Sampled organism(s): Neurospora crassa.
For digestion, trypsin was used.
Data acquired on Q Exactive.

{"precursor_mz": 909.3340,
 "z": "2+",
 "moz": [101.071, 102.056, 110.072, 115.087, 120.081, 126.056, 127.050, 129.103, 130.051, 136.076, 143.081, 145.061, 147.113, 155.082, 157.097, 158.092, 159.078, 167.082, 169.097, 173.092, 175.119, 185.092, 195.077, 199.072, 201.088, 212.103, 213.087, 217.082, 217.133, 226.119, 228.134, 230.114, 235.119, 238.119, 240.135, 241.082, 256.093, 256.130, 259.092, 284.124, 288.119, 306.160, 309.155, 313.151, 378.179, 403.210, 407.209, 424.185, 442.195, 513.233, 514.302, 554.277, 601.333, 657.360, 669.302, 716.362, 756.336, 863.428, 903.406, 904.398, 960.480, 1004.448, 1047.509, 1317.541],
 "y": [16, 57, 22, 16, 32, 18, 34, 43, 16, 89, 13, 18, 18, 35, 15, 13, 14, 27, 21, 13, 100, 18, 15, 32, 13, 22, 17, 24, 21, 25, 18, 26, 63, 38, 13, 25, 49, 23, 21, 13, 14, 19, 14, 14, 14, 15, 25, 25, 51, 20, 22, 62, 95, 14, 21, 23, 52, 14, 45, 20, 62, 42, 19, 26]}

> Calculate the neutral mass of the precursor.
The m/z less the proton mass (1.00728), all multiplied by 2, is 1816.653 Da.

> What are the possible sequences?
1) GSEEDS[Phospho]ETFSDFTMR	probable, 95%

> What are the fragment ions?
102.056	immonium E
120.081	immonium F
127.050	b(2)-H2O+
145.061	b(2)+
158.092	y(1)-NH3+
175.119	y(1)+
256.093	b(3)-H2O+
306.160	y(2)+
407.209	y(3)+
554.277	y(4)+
669.302	y(5)+
756.336	y(6)+
903.406	y(7)+
1004.448	y(8)+
1317.541	y(11)-H3PO4+

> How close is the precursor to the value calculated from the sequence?
Calculated m/z 909.3322 implies an error of +2.0 ppm.

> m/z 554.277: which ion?
The m/z 554.277 peak is y(4)+, meaning the last 4 residues (FTMR), charge 1+.

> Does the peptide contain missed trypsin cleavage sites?
Zero.

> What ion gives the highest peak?
Peak m/z 175.119 -> y(1)+: the last residue (R), charge 1+.